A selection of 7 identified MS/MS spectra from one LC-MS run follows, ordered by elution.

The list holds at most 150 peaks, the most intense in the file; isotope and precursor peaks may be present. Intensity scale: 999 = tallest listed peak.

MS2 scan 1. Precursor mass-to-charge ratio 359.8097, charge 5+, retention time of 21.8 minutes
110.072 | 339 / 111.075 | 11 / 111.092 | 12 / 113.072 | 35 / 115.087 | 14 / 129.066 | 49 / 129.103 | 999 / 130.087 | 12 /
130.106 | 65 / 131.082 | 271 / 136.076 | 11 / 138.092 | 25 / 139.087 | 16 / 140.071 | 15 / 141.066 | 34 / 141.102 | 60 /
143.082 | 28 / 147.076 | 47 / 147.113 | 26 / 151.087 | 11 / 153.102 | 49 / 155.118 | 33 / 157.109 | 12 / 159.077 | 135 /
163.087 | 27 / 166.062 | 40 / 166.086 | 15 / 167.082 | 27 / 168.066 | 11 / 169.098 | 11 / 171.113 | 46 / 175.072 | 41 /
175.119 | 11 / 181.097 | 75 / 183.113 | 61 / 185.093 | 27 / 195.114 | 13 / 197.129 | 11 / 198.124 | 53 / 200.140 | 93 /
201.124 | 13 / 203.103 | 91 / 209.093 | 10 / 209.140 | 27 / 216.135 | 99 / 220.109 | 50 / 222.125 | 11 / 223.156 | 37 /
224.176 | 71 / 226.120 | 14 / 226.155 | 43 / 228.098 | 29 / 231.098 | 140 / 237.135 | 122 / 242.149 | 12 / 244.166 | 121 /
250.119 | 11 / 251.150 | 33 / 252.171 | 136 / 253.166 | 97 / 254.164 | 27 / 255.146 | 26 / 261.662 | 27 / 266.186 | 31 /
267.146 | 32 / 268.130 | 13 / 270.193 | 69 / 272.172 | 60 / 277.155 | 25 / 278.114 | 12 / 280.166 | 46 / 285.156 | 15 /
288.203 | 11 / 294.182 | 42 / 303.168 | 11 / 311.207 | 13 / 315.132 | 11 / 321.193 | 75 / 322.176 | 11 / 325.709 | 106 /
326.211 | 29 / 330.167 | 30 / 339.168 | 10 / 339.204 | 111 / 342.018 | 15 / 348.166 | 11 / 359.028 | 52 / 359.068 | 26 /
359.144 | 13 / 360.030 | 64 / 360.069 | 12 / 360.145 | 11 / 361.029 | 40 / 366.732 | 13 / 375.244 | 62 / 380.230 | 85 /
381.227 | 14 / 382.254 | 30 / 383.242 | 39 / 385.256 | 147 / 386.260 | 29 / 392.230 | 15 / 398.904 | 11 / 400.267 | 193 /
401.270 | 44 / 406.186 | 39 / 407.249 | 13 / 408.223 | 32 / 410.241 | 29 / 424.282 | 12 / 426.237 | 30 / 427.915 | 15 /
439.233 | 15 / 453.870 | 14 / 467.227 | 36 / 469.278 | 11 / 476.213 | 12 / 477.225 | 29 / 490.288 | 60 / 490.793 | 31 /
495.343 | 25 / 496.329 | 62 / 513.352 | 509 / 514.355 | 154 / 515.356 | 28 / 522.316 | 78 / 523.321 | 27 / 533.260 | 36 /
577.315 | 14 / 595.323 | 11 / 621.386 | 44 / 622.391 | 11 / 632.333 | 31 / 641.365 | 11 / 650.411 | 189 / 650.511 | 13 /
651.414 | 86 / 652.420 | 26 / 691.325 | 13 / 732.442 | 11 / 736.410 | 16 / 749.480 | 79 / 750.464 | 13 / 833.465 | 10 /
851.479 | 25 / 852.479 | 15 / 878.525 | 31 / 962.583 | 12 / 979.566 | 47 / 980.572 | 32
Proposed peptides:
  NLKSASSKTEVHIRPK - near certain
Backbone bonds with an ion: 10 of 15
Protein's organism: Homo sapiens
Observed mass: 1794.012 Da
Order not fixed by the main ion series: N1-A5, S7-K8
Annotation: immonium H at 110.072; immonium H 13C at 111.075; y1-18 at 129.103; y1-17 at 130.087; y1-18 13C at 130.106; y1 at 147.113; a2 at 200.140; y2-18 at 226.155; y2 at 244.166; SSK-18 internal at 285.156; SSK internal at 303.168; y5^2+ at 325.709; y5^2+ 13C at 326.211; TEV internal at 330.167; b3-17 at 339.204; y6-17^2+ at 366.732; y6^2+ at 375.244; y3-18 at 382.254; y3-17 at 383.242; y10^3+ at 398.904; y3 at 400.267; y3 13C at 401.270; HIR internal at 407.249; b4-17 at 426.237; y11^3+ at 427.915; TEVH internal at 467.227; y8^2+ at 490.288; y8^2+ 13C at 490.793; y4-18 at 495.343; y4-17 at 496.329; y4 at 513.352; y4 13C at 514.355; y4 13C2 at 515.356; y11^2+ at 641.365; y5 at 650.411; y5 13C at 651.414; y5 13C2 at 652.420; y6 at 749.480; y7 at 878.525; y8 at 979.566; y8 13C at 980.572

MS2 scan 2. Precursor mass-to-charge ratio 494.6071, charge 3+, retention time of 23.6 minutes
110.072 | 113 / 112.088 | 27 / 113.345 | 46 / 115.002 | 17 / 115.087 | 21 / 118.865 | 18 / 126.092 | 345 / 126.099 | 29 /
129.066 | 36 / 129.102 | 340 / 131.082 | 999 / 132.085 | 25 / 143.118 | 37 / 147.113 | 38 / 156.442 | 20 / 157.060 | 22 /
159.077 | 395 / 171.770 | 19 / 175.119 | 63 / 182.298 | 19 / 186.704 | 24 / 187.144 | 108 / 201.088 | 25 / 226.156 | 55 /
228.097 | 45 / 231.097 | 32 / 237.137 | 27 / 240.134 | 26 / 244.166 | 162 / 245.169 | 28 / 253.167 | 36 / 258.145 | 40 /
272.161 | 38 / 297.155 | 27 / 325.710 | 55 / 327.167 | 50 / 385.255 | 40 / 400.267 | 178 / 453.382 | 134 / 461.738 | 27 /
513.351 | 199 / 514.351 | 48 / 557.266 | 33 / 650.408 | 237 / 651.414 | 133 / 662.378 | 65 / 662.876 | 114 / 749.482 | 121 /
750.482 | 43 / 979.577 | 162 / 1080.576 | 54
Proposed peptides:
  (+42.01)-SASSKTEVHIRPK - very likely
  SASSK(+42.01)TEVHIRPK - long shot
These differ only in where the modification sits.
Backbone bonds with an ion: 8 of 12
Protein's organism: Homo sapiens
Observed mass: 1480.799 Da
Order not fixed by the main ion series: S1-A2, S3-K5, T6-E7
Annotation for the first candidate: immonium H at 110.072; immonium R-17 at 112.088; y1-18 at 129.102; y1 at 147.113; b2 at 201.088; y2-18 at 226.156; y2 at 244.166; y2 13C at 245.169; y5^2+ at 325.710; y3 at 400.267; y4 at 513.351; y4 13C at 514.351; y5 at 650.408; y5 13C at 651.414; y6 at 749.482; y6 13C at 750.482; y8 at 979.577

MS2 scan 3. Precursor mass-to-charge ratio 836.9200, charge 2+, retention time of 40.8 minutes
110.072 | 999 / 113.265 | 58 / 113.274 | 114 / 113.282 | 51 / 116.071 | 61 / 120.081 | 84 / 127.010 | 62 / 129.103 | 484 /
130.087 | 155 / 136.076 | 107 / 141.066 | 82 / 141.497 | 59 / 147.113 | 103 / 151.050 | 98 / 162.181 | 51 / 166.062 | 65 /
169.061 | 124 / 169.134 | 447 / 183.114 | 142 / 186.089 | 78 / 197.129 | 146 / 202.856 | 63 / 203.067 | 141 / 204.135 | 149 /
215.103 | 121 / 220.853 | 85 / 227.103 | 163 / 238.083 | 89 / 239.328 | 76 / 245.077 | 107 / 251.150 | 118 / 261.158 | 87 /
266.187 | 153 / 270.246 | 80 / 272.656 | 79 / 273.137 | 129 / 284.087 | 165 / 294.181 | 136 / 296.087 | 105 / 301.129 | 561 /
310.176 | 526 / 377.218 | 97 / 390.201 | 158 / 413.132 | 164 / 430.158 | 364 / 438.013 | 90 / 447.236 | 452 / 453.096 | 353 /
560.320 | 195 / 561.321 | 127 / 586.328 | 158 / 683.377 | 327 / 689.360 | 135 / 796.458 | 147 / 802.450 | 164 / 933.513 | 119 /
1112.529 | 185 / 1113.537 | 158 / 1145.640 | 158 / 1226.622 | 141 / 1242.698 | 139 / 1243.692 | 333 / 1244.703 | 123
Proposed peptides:
  (+42.01)-GSDEPPVFLEIHYK - very likely
Backbone bonds with an ion: 8 of 13
Protein's organism: Homo sapiens
Observed mass: 1671.825 Da
Order not fixed by the main ion series: G1-E4, P6-F8
Annotation: immonium H at 110.072; immonium F at 120.081; y1-18 at 129.103; y1-17 at 130.087; immonium Y at 136.076; y1 at 147.113; b2-18 at 169.061; b3-18 at 284.087; PPV internal at 294.181; y2 at 310.176; FLE internal at 390.201; b4-18 at 413.132; y3 at 447.236; y4 at 560.320; y4 13C at 561.321; PVFLE internal at 586.328; PPVFLE internal at 683.377; y5 at 689.360; y6 at 802.450; y9 at 1145.640; y10 at 1242.698

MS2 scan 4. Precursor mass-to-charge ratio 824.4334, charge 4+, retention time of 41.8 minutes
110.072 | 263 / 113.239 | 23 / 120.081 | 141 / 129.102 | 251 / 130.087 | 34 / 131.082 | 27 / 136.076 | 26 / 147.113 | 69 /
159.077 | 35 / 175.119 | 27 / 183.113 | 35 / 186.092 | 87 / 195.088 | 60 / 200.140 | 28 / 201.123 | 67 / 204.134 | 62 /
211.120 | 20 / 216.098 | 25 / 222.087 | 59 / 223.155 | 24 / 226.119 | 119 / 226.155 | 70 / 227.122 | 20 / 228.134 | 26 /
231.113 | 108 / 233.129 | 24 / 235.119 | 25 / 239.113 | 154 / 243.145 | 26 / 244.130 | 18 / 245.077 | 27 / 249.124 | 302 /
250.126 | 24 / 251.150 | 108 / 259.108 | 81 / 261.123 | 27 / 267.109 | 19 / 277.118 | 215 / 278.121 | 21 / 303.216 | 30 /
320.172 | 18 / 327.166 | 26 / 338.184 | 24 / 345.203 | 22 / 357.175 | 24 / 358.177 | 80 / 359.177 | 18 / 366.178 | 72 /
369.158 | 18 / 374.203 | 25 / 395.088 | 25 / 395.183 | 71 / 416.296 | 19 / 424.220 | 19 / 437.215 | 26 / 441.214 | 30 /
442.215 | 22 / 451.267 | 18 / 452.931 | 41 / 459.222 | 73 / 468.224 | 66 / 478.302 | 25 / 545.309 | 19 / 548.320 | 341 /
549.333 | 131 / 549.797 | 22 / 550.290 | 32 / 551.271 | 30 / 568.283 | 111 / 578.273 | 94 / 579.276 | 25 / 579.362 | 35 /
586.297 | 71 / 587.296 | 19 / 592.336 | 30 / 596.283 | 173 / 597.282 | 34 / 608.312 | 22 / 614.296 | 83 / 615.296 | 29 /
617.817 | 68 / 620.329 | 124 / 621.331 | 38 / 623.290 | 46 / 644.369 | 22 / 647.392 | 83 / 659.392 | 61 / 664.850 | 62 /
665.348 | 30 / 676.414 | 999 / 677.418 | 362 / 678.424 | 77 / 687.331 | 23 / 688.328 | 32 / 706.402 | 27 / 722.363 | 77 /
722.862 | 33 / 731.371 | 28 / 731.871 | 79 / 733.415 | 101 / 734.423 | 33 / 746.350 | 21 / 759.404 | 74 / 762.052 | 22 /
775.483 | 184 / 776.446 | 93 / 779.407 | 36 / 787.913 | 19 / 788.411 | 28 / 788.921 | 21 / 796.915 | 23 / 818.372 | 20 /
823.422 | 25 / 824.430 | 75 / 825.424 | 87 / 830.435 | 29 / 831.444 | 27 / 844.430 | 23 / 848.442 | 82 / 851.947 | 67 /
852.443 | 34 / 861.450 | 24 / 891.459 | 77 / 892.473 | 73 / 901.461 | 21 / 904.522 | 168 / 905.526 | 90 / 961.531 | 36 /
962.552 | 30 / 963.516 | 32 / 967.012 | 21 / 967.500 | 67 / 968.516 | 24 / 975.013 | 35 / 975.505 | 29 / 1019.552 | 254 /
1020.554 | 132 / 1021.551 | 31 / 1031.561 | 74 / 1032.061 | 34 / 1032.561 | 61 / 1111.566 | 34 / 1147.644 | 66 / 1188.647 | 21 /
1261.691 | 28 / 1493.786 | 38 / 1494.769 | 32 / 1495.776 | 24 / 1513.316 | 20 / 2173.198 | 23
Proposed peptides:
  EFVTHPKWAHLDIAGVMTNKDEVPYLRK - near certain
Backbone bonds with an ion: 19 of 27
Protein's organism: Homo sapiens
Observed mass: 3293.704 Da
Order not fixed by the main ion series: E1-F2, V3-H5, P6-H10, A14-G15
Annotation: immonium H at 110.072; immonium F at 120.081; y1-18 at 129.102; y1-17 at 130.087; immonium Y at 136.076; y1 at 147.113; VT-18 internal at 183.113; y3-17^2+ at 200.140; VT internal at 201.123; TH-28 internal at 211.120; TN internal at 216.098; HL-28 internal at 223.155; PK internal at 226.155; AGV internal at 228.134; PY-28 internal at 233.129; HP internal at 235.119; TH internal at 239.113; NK internal at 243.145; KD internal at 244.130; DE internal at 245.077; a2 at 249.124; a2 13C at 250.126; HL internal at 251.150; b2-18 at 259.108; PY internal at 261.123; b2 at 277.118; b2 13C at 278.121; y2 at 303.216; VTH-18 internal at 320.172; VTH internal at 338.184; DIAG internal at 357.175; b3-18 at 358.177; AGVM internal at 359.177; HLD internal at 366.178; WAH internal at 395.183; y3 at 416.296; AHLD internal at 437.215; b4-18 at 459.222; y4 at 579.362; a5 at 586.297; a5 13C at 587.296; b5-18 at 596.283; b5-18 13C at 597.282; b10-18^2+ at 608.312; b5 at 614.296; b5 13C at 615.296; PKWAH internal at 620.329; PKWAH internal 13C at 621.331; y5-17 at 659.392; b11-18^2+ at 664.850; b11-18^2+ 13C at 665.348; y5 at 676.414; y5 13C at 677.418; y5 13C2 at 678.424; b12-18^2+ at 722.363; b12-18^2+ 13C at 722.862; b12^2+ at 731.371; PKWAHL internal at 733.415; PKWAHL internal 13C at 734.423; b20^3+ at 759.404; y6 at 775.483; b13-17^2+ at 779.407; b13^2+ at 787.913; y13-17^2+ at 788.411; y13^2+ at 796.915; p^4+ at 824.430; b15^2+ at 851.947; b15^2+ 13C at 852.443; b16^2+ at 901.461; y7 at 904.522; y7 13C at 905.526; b17^2+ at 967.012; y17^2+ at 975.013; y8 at 1019.552; y8 13C at 1020.554; y8 13C2 at 1021.551; y18^2+ at 1031.561; y18^2+ 13C at 1032.061; y18^2+ 13C2 at 1032.561; y9 at 1147.644; y10 at 1261.691; y12 at 1493.786

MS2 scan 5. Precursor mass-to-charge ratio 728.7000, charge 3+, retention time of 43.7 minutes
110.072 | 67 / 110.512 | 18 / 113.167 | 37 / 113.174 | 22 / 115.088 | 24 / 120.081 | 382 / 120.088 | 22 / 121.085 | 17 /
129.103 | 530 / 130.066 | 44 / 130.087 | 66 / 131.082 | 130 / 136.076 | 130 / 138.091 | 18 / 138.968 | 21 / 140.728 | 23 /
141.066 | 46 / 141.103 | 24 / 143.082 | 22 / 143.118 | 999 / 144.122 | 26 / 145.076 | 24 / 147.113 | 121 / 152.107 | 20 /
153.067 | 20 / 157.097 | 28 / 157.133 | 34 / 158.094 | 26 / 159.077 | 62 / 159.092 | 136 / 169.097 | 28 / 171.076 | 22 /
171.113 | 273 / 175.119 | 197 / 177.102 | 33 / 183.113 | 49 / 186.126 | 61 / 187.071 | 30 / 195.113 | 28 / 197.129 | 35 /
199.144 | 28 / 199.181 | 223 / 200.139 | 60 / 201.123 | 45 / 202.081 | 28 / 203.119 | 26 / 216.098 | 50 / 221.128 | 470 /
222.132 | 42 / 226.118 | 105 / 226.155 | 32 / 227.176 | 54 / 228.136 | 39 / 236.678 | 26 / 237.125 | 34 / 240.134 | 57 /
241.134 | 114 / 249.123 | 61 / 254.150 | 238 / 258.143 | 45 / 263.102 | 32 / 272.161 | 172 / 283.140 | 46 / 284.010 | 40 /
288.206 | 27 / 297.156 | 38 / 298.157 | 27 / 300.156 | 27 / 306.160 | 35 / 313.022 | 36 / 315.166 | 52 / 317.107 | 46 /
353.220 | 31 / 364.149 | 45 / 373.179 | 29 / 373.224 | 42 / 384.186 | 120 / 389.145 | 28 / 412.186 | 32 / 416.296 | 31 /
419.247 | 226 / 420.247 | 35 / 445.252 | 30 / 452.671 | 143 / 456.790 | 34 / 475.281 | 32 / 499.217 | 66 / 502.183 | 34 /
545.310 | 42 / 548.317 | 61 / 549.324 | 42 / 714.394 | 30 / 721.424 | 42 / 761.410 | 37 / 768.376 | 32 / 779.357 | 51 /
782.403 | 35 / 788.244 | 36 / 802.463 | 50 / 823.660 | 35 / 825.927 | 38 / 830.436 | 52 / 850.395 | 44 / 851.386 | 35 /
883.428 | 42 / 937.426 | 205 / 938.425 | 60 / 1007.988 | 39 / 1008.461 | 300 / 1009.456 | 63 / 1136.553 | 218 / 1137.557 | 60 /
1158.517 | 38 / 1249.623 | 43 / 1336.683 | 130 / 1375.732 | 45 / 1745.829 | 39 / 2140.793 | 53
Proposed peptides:
  GITFDSGGISIKASANMDLMR - near certain
Backbone bonds with an ion: 12 of 20
Protein's organism: Homo sapiens
Observed mass: 2183.078 Da
Order not fixed by the main ion series: G1-I2, F4-S6, G7-I9, S10-I11, N16-D18
Annotation: immonium F at 120.081; immonium F 13C at 121.085; AS-28 internal at 131.082; AS-18 internal at 141.066; a2 at 143.118; a2 13C at 144.122; y1-17 at 158.094; AS internal at 159.077; b2 at 171.113; y1 at 175.119; IS-18 internal at 183.113; KA internal at 200.139; IS internal at 201.123; SGG internal at 202.081; TF-28 internal at 221.128; TF-28 internal 13C at 222.132; GGI internal at 228.136; GIS-18 internal at 240.134; TF internal at 249.123; b3-18 at 254.150; GIS internal at 258.143; FD internal at 263.102; b3 at 272.161; y2 at 306.160; SGGI internal at 315.166; DSGG internal at 317.107; TFD internal at 364.149; y3 at 419.247; y3 13C at 420.247; y6 at 779.357; y15^2+ at 782.403; y7 at 850.395; b18^2+ at 883.428; y8 at 937.426; y8 13C at 938.425; y9 at 1008.461; y9 13C at 1009.456; y10 at 1136.553; y10 13C at 1137.557; y12 at 1336.683

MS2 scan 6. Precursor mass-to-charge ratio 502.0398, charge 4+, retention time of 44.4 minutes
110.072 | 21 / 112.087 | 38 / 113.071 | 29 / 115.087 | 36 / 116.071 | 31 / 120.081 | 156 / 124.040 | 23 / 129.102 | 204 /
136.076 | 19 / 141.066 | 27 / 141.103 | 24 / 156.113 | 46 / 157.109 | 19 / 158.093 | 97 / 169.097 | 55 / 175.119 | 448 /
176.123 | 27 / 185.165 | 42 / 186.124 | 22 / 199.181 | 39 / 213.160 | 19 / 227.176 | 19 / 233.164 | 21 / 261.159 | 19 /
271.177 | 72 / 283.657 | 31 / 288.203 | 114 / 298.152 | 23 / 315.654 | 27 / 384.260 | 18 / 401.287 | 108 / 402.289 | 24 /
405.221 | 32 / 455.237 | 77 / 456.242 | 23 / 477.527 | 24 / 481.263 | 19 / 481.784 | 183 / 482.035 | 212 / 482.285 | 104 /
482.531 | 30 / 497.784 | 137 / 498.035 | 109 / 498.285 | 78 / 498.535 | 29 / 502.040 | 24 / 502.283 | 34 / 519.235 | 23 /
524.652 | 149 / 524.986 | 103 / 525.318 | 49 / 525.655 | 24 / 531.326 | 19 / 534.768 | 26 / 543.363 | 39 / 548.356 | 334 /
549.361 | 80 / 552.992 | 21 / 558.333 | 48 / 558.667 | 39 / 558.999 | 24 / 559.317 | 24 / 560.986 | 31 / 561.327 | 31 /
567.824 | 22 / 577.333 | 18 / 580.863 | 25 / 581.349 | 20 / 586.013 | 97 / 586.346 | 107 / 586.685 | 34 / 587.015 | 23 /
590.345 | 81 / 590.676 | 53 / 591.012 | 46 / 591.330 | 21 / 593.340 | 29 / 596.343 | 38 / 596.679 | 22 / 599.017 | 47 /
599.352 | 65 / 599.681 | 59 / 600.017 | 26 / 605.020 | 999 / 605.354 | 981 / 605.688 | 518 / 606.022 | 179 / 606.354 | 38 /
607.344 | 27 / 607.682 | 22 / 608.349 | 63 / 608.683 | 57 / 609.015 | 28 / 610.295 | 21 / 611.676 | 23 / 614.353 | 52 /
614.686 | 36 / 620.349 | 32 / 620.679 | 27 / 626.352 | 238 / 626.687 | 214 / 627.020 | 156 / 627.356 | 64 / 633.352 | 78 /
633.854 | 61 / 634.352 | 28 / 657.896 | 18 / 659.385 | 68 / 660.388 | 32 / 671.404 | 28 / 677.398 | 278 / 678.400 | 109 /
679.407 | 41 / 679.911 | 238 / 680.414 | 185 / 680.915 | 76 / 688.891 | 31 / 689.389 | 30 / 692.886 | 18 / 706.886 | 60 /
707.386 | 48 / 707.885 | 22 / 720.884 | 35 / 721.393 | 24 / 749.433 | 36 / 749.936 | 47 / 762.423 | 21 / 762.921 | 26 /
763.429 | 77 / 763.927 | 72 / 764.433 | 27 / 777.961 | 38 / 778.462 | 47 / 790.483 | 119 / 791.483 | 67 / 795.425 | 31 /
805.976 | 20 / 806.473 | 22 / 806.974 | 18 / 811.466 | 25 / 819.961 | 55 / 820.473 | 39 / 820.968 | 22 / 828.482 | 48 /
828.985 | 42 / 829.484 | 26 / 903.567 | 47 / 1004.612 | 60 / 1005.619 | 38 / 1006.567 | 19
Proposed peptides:
  KGM(+15.99)TGRPTRTLIEFLLR - near certain
Backbone bonds with an ion: 14 of 16
Protein's organism: Homo sapiens
Observed mass: 2004.130 Da
Order not fixed by the main ion series: G5-R6, P7-T8
Annotation: immonium R-17 at 112.087; immonium F at 120.081; y1-18 at 157.109; y1-17 at 158.093; b2-17 at 169.097; y1 at 175.119; y1 13C at 176.123; b2 at 186.124; LI-28 internal at 199.181; LI internal at 227.176; FL-28 internal at 233.164; FL internal at 261.159; y2-17 at 271.177; y2 at 288.203; b6-17^2+ at 315.654; y3-17 at 384.260; y3 at 401.287; y3 13C at 402.289; p-17^4+ at 497.784; p-17^4+ 13C at 498.035; p-17^4+ 13C2 at 498.285; p-17^4+ 13C3 at 498.535; p^4+ at 502.040; y13^3+ at 524.652; y13^3+ 13C at 524.986; y13^3+ 13C2 at 525.318; y13^3+ 13C3 at 525.655; y4-17 at 531.326; y4 at 548.356; y4 13C at 549.361; y14^3+ at 558.333; y14^3+ 13C at 558.667; y14^3+ 13C2 at 558.999; y9^2+ at 580.863; y15^3+ at 607.344; y15^3+ 13C at 607.682; y16^3+ at 626.352; y16^3+ 13C at 626.687; y16^3+ 13C2 at 627.020; y16^3+ 13C3 at 627.356; y5-18 at 659.385; y5-18 13C at 660.388; y11-17^2+ at 671.404; y5 at 677.398; y5 13C at 678.400; y5 13C2 at 679.407; y11^2+ at 679.911; y11^2+ 13C at 680.414; y11^2+ 13C2 at 680.915; b13-17^2+ at 720.884; y13-17^2+ at 777.961; y13-17^2+ 13C at 778.462; y6 at 790.483; y6 13C at 791.483; y14-17^2+ at 828.482; y14-17^2+ 13C at 828.985; y14-17^2+ 13C2 at 829.484; y7 at 903.567; y8 at 1004.612; y8 13C at 1005.619

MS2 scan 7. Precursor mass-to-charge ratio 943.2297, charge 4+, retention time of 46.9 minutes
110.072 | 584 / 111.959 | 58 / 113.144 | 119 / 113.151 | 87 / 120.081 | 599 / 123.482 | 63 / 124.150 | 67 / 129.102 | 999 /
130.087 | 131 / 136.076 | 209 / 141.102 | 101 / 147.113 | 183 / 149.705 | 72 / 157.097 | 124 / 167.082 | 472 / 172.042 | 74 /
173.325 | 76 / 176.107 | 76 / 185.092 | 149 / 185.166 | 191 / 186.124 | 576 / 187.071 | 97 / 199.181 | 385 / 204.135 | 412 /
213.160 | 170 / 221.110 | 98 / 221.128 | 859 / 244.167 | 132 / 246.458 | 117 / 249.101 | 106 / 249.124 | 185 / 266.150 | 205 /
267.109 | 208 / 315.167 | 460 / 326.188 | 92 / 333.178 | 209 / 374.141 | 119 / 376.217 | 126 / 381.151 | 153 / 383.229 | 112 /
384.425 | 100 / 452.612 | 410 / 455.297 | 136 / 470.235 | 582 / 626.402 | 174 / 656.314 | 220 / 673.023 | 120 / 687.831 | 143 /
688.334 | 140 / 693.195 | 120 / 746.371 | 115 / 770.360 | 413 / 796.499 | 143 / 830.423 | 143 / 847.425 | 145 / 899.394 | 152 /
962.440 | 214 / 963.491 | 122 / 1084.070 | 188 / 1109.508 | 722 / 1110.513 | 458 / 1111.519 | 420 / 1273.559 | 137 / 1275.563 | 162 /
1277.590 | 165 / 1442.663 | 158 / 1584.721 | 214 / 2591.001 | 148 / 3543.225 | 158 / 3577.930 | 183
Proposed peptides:
  TFYGLHQDFPSVVLVGLGKKAAGIDEQENWHEGK - very likely
Backbone bonds with an ion: 10 of 33
Protein's organism: Homo sapiens
Observed mass: 3768.890 Da
Order not fixed by the main ion series: T1-F2, Y3-D8, P10-V13, L14-E28
Annotation: immonium H at 110.072; immonium F at 120.081; y1-18 at 129.102; y1-17 at 130.087; immonium Y at 136.076; y1 at 147.113; VG internal at 157.097; PS-18 internal at 167.082; PS internal at 185.092; VL-28 internal at 185.166; y2-18 at 186.124; EG internal at 187.071; y2 at 204.135; VL internal at 213.160; a2 at 221.128; HE-18 internal at 249.101; b2 at 249.124; HE internal at 267.109; y3-18 at 315.167; y3 at 333.178; HQD internal at 381.151; PSVV internal at 383.229; y4 at 470.235; y5 at 656.314; b12-18^2+ at 687.831; b12-18^2+ 13C at 688.334; b13^2+ at 746.371; y6 at 770.360; b8 at 962.440; b9 at 1109.508; b9 13C at 1110.513; b9 13C2 at 1111.519

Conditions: The sample material stems from Homo sapiens. The proteins were cleaved with trypsin. For these spectra the fragmentation method was HCD.